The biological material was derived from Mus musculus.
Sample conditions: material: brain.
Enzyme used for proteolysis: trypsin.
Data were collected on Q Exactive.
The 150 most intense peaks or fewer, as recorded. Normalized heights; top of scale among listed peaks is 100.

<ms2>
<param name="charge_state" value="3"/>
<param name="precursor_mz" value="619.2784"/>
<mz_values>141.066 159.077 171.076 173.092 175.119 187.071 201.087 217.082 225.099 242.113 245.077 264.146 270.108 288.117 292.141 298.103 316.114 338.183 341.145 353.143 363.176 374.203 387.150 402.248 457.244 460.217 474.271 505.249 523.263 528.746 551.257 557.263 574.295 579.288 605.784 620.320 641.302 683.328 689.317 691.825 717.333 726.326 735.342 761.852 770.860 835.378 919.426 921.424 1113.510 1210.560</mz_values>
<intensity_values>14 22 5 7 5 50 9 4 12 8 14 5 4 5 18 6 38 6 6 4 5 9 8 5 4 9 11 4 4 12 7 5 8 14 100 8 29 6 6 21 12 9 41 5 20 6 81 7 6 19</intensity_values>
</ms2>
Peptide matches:
1. ADEASTAPGHPQDGSYPR | near certain
Modified residues: none | Explained intensity: 78% | Backbone bonds with an ion: 11 of 17 | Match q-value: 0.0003 | Species: Mus musculus | Observed mass: 1854.813 Da | Termini: one end was not made by the enzyme | Residues the ladder does not order: A1-D2, P11-D13, G14-P17
Fragment ions: y11^2+ (605.784), y8 (919.426), b2 (187.071), y14^2+ (735.342), b3 (316.114), y12^2+ (641.302), a2 (159.077), y13^2+ (691.825), y15^2+ (770.860), y11 (1210.560), int. PGH (292.141), int. DE (245.077), y5 (579.288), y9^2+ (528.746), int. EA (201.087), y8^2+ (460.217), b4 (387.150), int. TA (173.092), b3-H2O (298.103), int. PQD (341.145), y16^2+ (835.378), y10 (1113.510), y1 (175.119), a3 (288.117), int. HPQ (363.176), y10^2+ (557.263), y15-H2O^2+ (761.852), int. DE-CO (217.082)